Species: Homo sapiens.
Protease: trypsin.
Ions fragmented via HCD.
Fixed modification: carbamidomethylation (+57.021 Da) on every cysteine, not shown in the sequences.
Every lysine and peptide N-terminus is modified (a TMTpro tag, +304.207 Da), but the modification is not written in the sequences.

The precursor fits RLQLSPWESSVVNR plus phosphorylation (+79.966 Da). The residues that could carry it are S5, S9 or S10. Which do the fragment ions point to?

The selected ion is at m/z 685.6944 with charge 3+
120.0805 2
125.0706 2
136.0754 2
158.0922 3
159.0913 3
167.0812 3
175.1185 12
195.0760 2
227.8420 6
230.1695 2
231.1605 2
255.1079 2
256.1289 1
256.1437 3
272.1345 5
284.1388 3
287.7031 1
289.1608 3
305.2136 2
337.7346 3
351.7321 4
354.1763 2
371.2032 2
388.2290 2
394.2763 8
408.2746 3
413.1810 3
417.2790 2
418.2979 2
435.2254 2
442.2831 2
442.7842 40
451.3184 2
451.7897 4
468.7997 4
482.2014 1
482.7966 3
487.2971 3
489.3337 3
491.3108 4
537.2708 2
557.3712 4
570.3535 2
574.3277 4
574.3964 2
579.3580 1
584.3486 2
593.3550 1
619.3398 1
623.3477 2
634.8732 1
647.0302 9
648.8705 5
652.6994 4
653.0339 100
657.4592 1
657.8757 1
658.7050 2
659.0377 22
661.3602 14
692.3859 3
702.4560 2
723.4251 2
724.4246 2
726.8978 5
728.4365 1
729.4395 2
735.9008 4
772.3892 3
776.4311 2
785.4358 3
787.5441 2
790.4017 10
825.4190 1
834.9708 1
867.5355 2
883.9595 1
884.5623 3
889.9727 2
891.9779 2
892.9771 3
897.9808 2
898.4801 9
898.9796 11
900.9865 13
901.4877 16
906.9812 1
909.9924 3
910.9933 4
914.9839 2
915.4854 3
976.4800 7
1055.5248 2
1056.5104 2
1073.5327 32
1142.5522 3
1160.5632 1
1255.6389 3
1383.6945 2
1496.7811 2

The modification is located at S5, i.e. RLQLS[Phospho]PWESSVVNR. A modification at S5 accounts for y6 at 661.3602, y7 at 790.4017 and y9 at 1073.5327, whereas one at S9 does not. The modification must be on S5, not on S10, to fit y6 at 661.3602, y7 at 790.4017 and y9 at 1073.5327.

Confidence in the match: secure, 99%
Interpreted peaks:
158.09 y1-NH3
159.09 imm. W
175.12 y1
231.16 b1^2
256.14 internal-PW-CO
272.13 y2-NH3
284.14 internal-PW
287.70 b2^2
289.16 y2
305.21 intact tag
351.73 b3^2
371.20 y3-NH3
388.23 y3
408.27 b4^2
413.18 internal-PWE
442.78 b5-H3PO4^2
487.30 y4
491.31 b6-H3PO4^2
537.27 y9^2
557.37 b2-NH3
574.33 y5
574.40 b2
584.35 b7-H3PO4^2
648.87 b8-H3PO4^2
653.03 precursor-H3PO4^3
661.36 y6
692.39 b9-H3PO4^2
702.46 b3
735.90 b10-H3PO4^2
772.39 y7-H2O
785.44 b11-H3PO4^2
790.40 y7
825.42 b11-H2O^2
834.97 b12-H3PO4^2
883.96 b12^2
884.56 b5-H3PO4
976.48 y8
1055.52 y9-H2O
1056.51 y9-NH3
1073.53 y9
1142.55 y10-H3PO4
1255.64 y11-H3PO4
1383.69 y12-H3PO4
1496.78 y13-H3PO4